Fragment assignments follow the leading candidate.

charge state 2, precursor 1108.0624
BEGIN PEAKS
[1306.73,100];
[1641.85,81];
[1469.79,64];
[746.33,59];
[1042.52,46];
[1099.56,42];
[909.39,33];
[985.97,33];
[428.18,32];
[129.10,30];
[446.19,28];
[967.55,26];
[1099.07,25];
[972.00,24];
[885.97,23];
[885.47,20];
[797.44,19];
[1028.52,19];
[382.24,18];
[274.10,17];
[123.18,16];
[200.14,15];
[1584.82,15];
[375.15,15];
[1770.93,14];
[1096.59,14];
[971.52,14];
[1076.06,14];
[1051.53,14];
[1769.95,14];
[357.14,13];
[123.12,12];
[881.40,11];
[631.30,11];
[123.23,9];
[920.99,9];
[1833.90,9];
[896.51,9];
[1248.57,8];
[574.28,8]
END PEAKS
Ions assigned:
  382.24 y3 +HLI
  797.44 y6 +RMQ
  896.51 y7 +V
  967.55 y8 +A
  1096.59 y9 +E
  1306.73 y11 +PL
  1469.79 y12 +Y
  1584.82 y13 +D
  1641.85 y14 +G
  1769.95 y15 +K
  885.47 y15++
  920.99 y16++ +A
  971.52 y17++ +T
  274.10 b3 +SGE
  375.15 b4 +T
  446.19 b5 +A
  574.28 b6 +K
  631.30 b7 +G
  746.33 b8 +D
  909.39 b9 +Y
  1248.57 b12 +PLE
  1833.90 b17
  985.97 b18++ +H
  1042.52 b19++ +L
  357.14 b4-H2O
  428.18 b5-H2O
  881.40 a9
  1099.56 precursor-NH3++
  200.14 int. AK
  885.97 y15++ iso1
Possible peptides:
1. SGETAKGDYPLEAVRMQHLI (prob. 99%)
Molecular formula: C96H155N27O31S
Monoisotopic mass: 2214.1103 Da
Precursor error: -0.0 ppm
Cleavages seen: 14 of 19
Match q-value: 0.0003
Measured neutral mass: 2214.110 Da

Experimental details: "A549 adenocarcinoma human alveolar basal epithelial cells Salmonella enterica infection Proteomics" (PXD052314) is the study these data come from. The study's record names Escherichia coli and Homo sapiens. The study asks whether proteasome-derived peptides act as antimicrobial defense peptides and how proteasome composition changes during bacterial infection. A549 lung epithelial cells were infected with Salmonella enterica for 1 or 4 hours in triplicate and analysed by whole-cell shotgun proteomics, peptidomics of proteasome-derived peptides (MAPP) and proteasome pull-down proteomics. The sample: strain: A549; material: cells. Proteolytic digestion was not part of the sample preparation. Mass spectrometer Orbitrap Exploris 480, fragmentation HCD.